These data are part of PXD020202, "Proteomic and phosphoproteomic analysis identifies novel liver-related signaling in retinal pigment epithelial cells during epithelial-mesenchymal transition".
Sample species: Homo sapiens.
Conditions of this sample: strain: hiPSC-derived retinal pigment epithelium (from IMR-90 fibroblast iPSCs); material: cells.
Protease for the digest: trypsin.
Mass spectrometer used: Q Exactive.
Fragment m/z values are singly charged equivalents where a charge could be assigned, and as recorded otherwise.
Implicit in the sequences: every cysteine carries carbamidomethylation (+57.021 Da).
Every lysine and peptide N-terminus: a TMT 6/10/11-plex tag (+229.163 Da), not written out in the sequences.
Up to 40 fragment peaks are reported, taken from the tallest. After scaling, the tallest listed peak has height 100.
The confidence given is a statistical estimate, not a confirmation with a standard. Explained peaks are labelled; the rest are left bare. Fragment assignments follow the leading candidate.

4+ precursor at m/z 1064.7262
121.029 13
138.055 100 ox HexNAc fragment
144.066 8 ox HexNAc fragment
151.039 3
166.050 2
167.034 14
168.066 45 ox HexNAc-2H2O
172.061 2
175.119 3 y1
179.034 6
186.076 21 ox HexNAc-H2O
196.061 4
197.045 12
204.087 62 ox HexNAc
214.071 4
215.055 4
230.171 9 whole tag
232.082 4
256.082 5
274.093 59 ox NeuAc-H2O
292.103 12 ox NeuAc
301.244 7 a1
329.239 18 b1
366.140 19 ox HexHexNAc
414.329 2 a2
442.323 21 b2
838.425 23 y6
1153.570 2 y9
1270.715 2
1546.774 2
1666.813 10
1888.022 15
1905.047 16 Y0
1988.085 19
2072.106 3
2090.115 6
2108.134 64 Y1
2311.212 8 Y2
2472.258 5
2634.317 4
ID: VLPVNVTDYCQLVR carrying about 2351 Da of N-glycan of unsettled composition
ID confidence: 90%
Measured neutral mass: 4254.876 Da